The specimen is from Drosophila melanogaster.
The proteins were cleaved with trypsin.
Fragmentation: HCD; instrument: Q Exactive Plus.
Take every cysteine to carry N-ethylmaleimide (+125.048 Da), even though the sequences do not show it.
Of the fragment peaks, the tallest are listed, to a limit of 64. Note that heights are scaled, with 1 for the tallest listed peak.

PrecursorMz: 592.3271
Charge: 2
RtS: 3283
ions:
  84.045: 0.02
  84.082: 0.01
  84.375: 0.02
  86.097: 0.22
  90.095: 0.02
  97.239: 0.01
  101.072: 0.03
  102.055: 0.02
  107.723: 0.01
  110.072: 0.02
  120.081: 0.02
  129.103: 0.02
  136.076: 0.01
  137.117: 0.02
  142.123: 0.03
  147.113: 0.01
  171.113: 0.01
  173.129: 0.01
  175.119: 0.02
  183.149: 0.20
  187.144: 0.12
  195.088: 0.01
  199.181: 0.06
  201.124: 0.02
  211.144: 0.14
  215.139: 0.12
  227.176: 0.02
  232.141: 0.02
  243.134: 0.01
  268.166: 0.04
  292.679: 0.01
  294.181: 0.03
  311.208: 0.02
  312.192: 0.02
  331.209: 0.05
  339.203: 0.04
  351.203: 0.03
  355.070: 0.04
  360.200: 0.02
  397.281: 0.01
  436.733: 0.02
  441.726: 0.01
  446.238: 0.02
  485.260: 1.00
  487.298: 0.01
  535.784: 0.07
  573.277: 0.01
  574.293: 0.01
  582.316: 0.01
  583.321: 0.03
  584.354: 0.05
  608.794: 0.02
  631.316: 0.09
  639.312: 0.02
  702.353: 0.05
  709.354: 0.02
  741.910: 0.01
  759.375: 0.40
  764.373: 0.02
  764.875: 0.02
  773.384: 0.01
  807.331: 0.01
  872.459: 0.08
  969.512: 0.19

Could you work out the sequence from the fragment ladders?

Charge 2+ and m/z 592.3271 put the neutral mass of the precursor at 1182.640 Da.

y series, read from the C-terminus, beginning at water plus a proton (19.018):
y1 175.119: +156.101 = R
y2 232.141: +57.022 = G
y3 331.209: +99.068 = V
y4 446.238: +115.029 = D
y5 574.293: +128.055 = Q
y6 631.316: +57.023 = G
y7 702.353: +71.037 = A
y8 759.375: +57.022 = G
y9 872.459: +113.084 = L/I
y10 969.512: +97.053 = P
From the final y ion to the whole peptide (MH+): 214.13 = a gap that may be L/I + T (this step gives no order)

The b ladder begins at 1.007 (a proton) and is read from the N-terminus:
b2 215.139: +214.132 = a gap that may be L/I + T (this step gives no order)
b3 312.192: +97.053 = P

Together the steps give [214.132 Da]PLGAGQDVGR, with each open stretch written as its mass. L is written for L/I.

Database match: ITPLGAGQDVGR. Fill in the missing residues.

The gap of 214.132 is IT, calculated 214.132.
Its calculated mass is 1182.636 Da, and the precursor gives 1182.640.

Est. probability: 0.99
Annotation: 485.26 (y10++) | 759.38 (y8+) | 86.10 (immonium L/I) | 183.15 (internal-PL-CO) | 969.51 (y10+) | 211.14 (internal-PL) | 187.14 (a2+) | 215.14 (b2+) | 631.32 (y6+) | 872.46 (y9+) | 535.78 (y11++) | 331.21 (y3+) | 702.35 (y7+) | 339.20 (internal-PLGA) | 268.17 (internal-PLG) | 101.07 (immonium Q) | 583.32 (parent-H2O++) | 294.18 (b3-H2O+) | 436.73 (y9++) | 84.05 (immonium Q-NH3) | 175.12 (y1+) | 232.14 (y2+) | 312.19 (b3+) | 446.24 (y4+) | 574.29 (y5+) | 171.11 (internal-LG)